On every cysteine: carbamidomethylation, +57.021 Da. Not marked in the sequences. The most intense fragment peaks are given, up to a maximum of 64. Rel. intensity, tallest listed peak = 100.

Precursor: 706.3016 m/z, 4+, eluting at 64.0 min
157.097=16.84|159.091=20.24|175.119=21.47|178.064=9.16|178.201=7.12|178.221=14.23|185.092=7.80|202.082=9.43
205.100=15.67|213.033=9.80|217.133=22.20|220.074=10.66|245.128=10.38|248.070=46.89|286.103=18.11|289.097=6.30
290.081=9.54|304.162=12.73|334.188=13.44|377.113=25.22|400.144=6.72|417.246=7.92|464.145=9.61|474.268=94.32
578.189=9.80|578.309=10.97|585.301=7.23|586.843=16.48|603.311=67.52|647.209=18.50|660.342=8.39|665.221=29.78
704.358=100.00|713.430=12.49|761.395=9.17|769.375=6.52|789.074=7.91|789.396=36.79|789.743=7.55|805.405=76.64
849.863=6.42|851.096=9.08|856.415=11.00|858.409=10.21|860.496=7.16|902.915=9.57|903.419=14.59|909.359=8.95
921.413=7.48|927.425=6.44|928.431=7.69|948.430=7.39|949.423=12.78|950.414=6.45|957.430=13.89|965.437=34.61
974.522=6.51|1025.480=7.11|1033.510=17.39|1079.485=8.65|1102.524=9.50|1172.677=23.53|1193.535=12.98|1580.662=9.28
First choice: SCESNSPFPVHPGTAECCTTEGLER (99%)
Modifications: only the fixed ones | Chemical formula: C114H176N34O44S3 | Error: +1.1 ppm | Intensity explained: 64% | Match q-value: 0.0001 | Protein's organism: Macaca mulatta | Neutral mass: 2821.177 Da | Order taken from the database: S1-C2, P7-F8, P9-H11, P12-C17
Annotation: 157.097 = internal SP-CO; 175.119 = y1; 185.092 = internal SP; 202.082 = internal SN; 217.133 = internal PF-CO; 220.074 = a2; 245.128 = internal PF; 248.070 = b2; 290.081 = internal CE; 304.162 = y2; 334.188 = internal PVH; 377.113 = b3; 417.246 = y3; 464.145 = b4; 474.268 = y4; 578.189 = b5; 578.309 = internal PFPVH; 585.301 = y5-H2O; 603.311 = y5; 647.209 = b6-H2O; 665.221 = b6; 704.358 = y6; 805.405 = y7; 948.430 = y17-H2O^2; 957.430 = y17^2; 965.437 = y8; 1079.485 = y19^2; 1580.662 = y14

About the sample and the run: Source species: Macaca mulatta. The protease here was trypsin. Spectra from Orbitrap Fusion Lumos, fragmentation method HCD.